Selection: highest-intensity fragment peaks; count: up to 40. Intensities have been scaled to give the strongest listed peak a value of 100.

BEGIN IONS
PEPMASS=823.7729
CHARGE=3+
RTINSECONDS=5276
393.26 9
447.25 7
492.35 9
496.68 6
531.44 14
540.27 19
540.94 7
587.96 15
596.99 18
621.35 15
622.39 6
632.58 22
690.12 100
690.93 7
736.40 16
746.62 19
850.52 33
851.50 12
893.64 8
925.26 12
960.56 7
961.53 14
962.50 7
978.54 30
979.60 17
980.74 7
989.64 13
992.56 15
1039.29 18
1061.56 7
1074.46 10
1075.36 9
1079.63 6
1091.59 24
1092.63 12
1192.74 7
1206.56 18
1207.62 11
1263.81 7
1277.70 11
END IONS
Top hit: [iTRAQ8plex]-GRVFEVSLADLQNDEVAFR
Confidence in the match: high, 99%
Modifications: an iTRAQ 8-plex tag on the N-terminus; Calculated monoisotopic mass: 2468.2966 Da; Mass error: +0.1 ppm
Labelled peaks: b10^2 690.12; y7 850.52; y8 978.54; y9 1091.59; b9^2 632.58; b11^2 746.62; b7^2 540.27; b8^2 596.99; y10 1206.56; b16^2 1039.29; y8 iso1 979.60; y6 736.40; y5 621.35; b6 992.56; y8-17 961.53; b15^2 989.64; y9 iso1 1092.63; b14^2 925.26; y7 iso1 851.50; y11 1277.70; y10 iso1 1207.62; b17^2 1074.46; y4 492.35; y3 393.26; b5 893.64; y8-18 960.56; y8-17 iso1 962.50; b8 1192.74; b5^2 447.25; b9 1263.81; b7-18 1061.56; b7 1079.63; y5 iso1 622.39; b6^2 496.68

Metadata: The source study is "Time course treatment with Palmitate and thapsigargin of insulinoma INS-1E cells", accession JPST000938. The sample comes from Rattus rattus. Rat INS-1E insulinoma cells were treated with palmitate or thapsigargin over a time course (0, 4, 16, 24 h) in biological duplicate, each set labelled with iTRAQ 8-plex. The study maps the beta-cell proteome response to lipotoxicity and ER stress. Conditions of this sample: material: INS-1E insulinoma cells; strain: INS-1E. Proteolytic enzyme: trypsin. For these measurements the instrument was LTQ Orbitrap Velos and fragmentation was done by CID. Low-resolution MS/MS; allow 0.5 m/z on fragment masses.